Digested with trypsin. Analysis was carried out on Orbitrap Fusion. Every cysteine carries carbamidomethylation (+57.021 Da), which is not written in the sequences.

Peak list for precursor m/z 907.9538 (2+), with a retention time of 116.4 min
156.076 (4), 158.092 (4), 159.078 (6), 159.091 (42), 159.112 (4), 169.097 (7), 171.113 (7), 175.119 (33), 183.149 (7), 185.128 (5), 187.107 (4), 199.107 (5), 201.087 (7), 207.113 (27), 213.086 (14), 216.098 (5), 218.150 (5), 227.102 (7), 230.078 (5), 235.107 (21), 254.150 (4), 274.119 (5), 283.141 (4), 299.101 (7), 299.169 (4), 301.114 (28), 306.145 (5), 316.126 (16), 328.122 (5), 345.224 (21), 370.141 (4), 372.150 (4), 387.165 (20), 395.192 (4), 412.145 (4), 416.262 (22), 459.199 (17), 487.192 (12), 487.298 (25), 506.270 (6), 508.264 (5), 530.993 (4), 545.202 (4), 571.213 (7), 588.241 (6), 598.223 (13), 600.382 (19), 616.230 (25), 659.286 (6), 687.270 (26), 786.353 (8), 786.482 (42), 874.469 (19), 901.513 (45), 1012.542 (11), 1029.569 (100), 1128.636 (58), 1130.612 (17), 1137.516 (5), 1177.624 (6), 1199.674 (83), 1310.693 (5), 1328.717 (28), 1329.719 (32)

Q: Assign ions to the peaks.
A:
y1 +R 175.119
y3 +GL 345.224
y4 +A 416.262
y5 +A 487.298
y6 +L 600.382
y8 +SV 786.482
y9 +D 901.513
y10 +Q 1029.569
y11 +V 1128.636
y12 +A 1199.674
y13 +E 1328.717
b4 301.114
b5 +W 487.192
b6 +E 616.230
b7 +A 687.270
y10-NH3 1012.542
y13-H2O 1310.693
b6-H2O 598.223
a3 158.092
a5 459.199
a6 588.241
internal SV-CO 159.112
internal SV-H2O 169.097
internal AV 171.113
internal LA 185.128
internal SV 187.107
internal EA 201.087
internal GGD 230.078
internal AVQ 299.169
internal WE 316.126
internal WEA 387.165
imm(W) 159.091
y13 iso1 1329.719

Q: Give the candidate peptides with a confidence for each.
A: AGGDWEAVQDSVLAAGLR, confident, 99%

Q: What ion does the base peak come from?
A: The identity of the m/z 1029.569 peak is y10: the last 10 residues (QDSVLAAGLR), charge 1+.